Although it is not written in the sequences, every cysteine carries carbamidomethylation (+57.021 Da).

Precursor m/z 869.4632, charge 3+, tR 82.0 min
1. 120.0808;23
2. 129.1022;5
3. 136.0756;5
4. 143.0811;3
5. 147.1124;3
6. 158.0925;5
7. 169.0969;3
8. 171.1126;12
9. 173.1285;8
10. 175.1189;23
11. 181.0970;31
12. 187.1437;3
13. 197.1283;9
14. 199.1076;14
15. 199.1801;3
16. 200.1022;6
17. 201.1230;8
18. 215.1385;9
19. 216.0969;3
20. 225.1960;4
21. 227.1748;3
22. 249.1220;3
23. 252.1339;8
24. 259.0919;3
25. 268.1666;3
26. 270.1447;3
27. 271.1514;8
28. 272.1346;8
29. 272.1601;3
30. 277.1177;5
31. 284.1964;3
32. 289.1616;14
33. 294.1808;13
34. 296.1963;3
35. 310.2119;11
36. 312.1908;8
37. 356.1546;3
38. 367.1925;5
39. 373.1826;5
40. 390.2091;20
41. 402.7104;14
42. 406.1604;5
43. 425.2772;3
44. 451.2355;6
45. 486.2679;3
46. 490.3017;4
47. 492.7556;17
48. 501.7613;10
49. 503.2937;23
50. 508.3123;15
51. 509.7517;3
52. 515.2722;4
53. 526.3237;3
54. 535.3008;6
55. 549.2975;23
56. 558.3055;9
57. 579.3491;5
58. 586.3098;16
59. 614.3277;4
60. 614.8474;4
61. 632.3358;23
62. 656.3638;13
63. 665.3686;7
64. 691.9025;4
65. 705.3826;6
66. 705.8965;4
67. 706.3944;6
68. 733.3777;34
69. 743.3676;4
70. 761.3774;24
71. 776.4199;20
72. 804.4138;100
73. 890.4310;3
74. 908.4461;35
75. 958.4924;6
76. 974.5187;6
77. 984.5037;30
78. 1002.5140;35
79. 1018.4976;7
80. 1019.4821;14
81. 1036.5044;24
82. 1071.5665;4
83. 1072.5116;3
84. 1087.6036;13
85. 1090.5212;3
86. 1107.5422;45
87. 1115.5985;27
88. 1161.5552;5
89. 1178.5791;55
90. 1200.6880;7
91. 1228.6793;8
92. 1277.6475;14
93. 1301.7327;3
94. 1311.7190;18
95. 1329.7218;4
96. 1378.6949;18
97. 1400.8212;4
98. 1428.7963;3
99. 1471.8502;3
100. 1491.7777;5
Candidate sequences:
* RNPFAFAPTLLTVAAQFEELTNR | 99%
Modified residues: none; Calculated mass: 2605.3653 Da; Intensity explained: 92%; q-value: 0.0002; Neutral mass: 2605.368 Da
Peak assignments:
804.4138 b7
1178.5791 y10
1107.5422 y9
1002.5140 b9
908.4461 y7
733.3777 b6
181.0970 PT-H2O internal
984.5037 b9-H2O
1115.5985 b10
761.3774 y6
1036.5044 y8
175.1189 y1
120.0808 F immonium
632.3358 y5
549.2975 b10-H2O^2+
503.2937 y4
776.4199 a7
390.2091 y3
1378.6949 y12
1311.7190 b12-H2O
492.7556 b9-H2O^2+
586.3098 b5
402.7104 b7^2+
1277.6475 y11
289.1616 y2
199.1076 PT internal
1019.4821 y8-NH3
656.3638 b12-H2O^2+
294.1808 PTL-H2O internal
1087.6036 a10
171.1126 VA internal
501.7613 b9^2+
197.1283 TL-H2O internal
558.3055 b10^2+
215.1385 TL internal
1228.6793 b11
173.1285 TV-CO internal
252.1339 APT-H2O internal
312.1908 PTL internal
201.1230 TV internal
272.1346 y2-NH3
271.1514 b2
1200.6880 a11
1018.4976 y8-H2O
665.3686 b12^2+
200.1022 AQ internal
974.5187 a9
705.3826 a6
451.2355 b8^2+
706.3944 b13-NH3^2+
406.1604 FEE internal
373.1826 y3-NH3
1161.5552 y10-NH3
158.0925 y1-NH3
367.1925 b6^2+
277.1177 FE internal
1491.7777 y13
705.8965 b13-H2O^2+
1329.7218 b12
515.2722 b4
614.3277 y5-H2O
614.8474 b11^2+
743.3676 y6-H2O
143.0811 AA internal
199.1801 LL-CO internal
227.1748 LL internal
249.1220 FE-CO internal
259.0919 EE internal
272.1601 TVA internal
1301.7327 a12
486.2679 y4-NH3
270.1447 APT internal
526.3237 PTLLT internal
509.7517 y8-H2O^2+
1090.5212 y9-NH3
216.0969 TN internal
890.4310 y7-H2O
425.2772 PTLL internal
1428.7963 b13
169.0969 AP internal
187.1437 TL-CO internal

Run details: The digesting enzyme was trypsin. Spectrometer: Q Exactive.